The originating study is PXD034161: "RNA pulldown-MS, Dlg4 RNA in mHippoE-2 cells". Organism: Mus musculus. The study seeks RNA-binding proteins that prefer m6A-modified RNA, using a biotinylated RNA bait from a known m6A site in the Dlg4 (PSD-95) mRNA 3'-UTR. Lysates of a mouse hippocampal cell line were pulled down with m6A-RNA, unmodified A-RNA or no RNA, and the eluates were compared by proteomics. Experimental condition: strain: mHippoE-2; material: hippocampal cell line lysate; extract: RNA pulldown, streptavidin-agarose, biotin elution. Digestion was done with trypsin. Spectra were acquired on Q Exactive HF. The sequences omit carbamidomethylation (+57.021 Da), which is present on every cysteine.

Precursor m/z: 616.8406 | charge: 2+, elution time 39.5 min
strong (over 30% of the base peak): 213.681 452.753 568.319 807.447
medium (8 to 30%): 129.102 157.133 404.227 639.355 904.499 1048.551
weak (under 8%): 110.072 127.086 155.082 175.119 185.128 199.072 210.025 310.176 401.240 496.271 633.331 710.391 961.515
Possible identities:
#1 LASGPPAAPAQPR - 99%
Mods: none; Formula: C54H89N17O16; Monoisotopic mass: 1231.6673 Da; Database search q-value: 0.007; Taxon: Mus musculus; Order not fixed by the main ion series: L1-A2, S3-G4, P9-Q11
Peak annotations: 127.086 GP-CO internal | 155.082 GP internal | 157.133 a(2) | 175.119 y(1) | 185.128 b(2) | 404.227 y(8)^2+ | 452.753 y(9)^2+ | 568.319 y(5) | 639.355 y(6) | 710.391 y(7) | 807.447 y(8) | 904.499 y(9) | 961.515 b(11) | 1048.551 y(11)